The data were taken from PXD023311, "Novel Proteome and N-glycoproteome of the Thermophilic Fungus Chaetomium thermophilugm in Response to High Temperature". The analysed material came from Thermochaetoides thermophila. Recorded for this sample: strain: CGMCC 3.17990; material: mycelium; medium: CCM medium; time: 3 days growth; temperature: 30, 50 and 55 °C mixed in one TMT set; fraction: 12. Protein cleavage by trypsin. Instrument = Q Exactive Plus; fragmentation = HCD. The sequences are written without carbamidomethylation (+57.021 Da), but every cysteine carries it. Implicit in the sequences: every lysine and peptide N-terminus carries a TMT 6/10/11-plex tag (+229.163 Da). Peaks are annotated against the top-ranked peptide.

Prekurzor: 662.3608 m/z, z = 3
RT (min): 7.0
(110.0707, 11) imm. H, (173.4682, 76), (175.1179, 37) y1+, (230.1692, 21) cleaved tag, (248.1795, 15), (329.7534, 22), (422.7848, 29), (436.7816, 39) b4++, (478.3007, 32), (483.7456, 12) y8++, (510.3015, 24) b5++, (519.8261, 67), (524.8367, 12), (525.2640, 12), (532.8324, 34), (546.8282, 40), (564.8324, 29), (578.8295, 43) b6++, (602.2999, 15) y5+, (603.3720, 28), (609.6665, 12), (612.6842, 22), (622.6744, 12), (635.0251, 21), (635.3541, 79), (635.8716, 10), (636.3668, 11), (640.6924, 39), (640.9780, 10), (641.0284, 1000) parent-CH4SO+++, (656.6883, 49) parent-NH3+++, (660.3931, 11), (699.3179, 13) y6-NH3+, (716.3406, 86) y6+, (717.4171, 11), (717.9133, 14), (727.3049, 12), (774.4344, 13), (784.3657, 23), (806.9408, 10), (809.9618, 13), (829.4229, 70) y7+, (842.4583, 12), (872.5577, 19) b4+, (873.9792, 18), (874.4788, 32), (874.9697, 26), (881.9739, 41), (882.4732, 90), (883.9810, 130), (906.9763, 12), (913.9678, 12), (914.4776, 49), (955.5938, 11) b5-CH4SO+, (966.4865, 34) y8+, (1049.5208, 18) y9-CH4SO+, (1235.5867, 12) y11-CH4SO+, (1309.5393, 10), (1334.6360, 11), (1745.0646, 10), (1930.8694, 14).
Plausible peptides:
1. KVGEM(+15.99)HINNNAQR - 99%
PTMs: oxidation on M5
Elemental formula: C77[13C]8H143N25[15N]2O25S
Precursor error: -3.6 ppm
Explained intensity: 56%
Cleavages seen: 6 of 12
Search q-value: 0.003
Protein: Uncharacterized protein (CTHT_0001800, G0RZ59)
Residues: 409-421